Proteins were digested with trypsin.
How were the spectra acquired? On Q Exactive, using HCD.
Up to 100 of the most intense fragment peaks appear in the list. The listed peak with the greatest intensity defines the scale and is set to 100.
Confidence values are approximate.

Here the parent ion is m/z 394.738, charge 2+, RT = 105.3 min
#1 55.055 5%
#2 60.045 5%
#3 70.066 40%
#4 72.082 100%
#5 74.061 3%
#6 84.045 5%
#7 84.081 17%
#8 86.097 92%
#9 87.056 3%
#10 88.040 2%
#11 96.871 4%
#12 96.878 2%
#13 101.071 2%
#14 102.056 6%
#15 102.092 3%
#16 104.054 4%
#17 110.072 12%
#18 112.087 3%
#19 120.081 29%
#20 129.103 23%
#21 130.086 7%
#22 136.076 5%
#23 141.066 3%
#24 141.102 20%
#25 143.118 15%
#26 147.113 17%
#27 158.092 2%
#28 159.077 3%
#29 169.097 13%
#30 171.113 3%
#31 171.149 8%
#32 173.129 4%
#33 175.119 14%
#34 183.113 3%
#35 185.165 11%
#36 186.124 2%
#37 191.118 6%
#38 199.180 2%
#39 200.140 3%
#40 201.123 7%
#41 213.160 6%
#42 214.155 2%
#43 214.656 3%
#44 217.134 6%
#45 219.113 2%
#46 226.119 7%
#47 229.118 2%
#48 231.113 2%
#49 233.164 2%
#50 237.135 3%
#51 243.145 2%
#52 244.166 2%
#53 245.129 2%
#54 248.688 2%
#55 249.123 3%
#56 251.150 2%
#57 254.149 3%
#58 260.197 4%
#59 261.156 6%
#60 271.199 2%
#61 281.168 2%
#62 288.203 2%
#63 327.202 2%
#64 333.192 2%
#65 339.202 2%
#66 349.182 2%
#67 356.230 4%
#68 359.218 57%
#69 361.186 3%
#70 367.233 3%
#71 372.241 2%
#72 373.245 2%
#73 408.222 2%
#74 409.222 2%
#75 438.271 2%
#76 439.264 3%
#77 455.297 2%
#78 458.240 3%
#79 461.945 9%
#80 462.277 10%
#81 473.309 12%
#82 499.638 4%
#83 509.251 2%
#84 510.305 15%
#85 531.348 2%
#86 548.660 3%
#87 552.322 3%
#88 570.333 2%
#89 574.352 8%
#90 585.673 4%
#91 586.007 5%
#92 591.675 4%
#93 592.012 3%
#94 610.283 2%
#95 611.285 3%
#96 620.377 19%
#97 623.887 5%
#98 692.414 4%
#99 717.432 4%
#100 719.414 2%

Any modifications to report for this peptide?
Negative.

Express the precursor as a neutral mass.
Neutral mass: 787.461 Da; formula: (m/z − 1.00728) × 2.

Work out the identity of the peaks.
147.113 y1 +K
260.197 y2 +I
473.309 y5 +GGV
620.377 y6 +F
717.432 y7 +P
359.218 y7^2+
169.097 b2 +AP
129.103 y1-H2O
130.086 y1-NH3
141.102 a2
185.165 internal-VI-CO
213.160 internal-VI
217.134 internal-PF-CO
245.129 internal-PF
327.202 internal-GGVI
361.186 internal-FGGV
458.240 internal-PFGGV
70.066 Imm-P
72.082 Imm-V
84.081 Imm-K-NH3
86.097 Imm-L/I
120.081 Imm-F

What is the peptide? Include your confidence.
APFGGVIK
Assignment confidence: 95%

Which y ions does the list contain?
y1, y2, y5, y6 and y7.